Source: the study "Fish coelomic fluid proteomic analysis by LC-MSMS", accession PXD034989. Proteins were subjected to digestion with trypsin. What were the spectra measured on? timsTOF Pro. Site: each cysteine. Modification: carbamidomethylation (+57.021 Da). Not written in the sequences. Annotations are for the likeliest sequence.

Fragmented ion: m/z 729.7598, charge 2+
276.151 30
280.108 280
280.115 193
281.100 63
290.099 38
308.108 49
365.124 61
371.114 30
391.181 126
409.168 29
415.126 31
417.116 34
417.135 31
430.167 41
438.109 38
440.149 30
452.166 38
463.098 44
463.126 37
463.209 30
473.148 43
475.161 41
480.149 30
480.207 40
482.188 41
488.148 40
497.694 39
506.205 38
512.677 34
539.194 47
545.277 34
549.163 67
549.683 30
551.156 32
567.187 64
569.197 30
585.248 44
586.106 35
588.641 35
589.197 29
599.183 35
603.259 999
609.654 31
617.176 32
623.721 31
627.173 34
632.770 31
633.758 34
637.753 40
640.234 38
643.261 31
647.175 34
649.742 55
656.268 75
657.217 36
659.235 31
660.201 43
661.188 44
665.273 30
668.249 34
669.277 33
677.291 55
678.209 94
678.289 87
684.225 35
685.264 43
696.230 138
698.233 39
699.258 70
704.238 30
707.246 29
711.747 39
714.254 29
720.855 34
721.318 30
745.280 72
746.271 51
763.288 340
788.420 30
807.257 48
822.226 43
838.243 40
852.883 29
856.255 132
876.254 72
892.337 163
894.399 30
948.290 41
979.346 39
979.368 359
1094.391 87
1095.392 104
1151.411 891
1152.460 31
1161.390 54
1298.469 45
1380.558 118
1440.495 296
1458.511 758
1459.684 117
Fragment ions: y2 = 276.151, a2 = 280.108, b2-H2O = 290.099, b2 = 308.108, b3 = 365.124, y3 = 391.181, b4 = 480.149, y4 = 506.205, y9-NH3²⁺ = 539.194, b5 = 567.187, y5-H2O = 585.248, y5 = 603.259, y11²⁺ = 649.742, b6-H2O = 678.209, b6 = 696.230, y6-H2O = 745.280, y6-NH3 = 746.271, y6 = 763.288, b7-H2O = 838.243, b7 = 856.255, y7 = 892.337, y8 = 979.368, y9 = 1094.391, y9 13C = 1095.392, y10 = 1151.411, y11 = 1298.469, parent = 1458.511
Sequence: CFGDSECPDDEK - very high
Formula: C57H83N15O26S2 | Calculated mass: 1457.5075 Da | Mass error: -1.7 ppm | Explained intensity: 60% | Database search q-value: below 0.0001 | Residues whose order the peaks leave open: E11-K12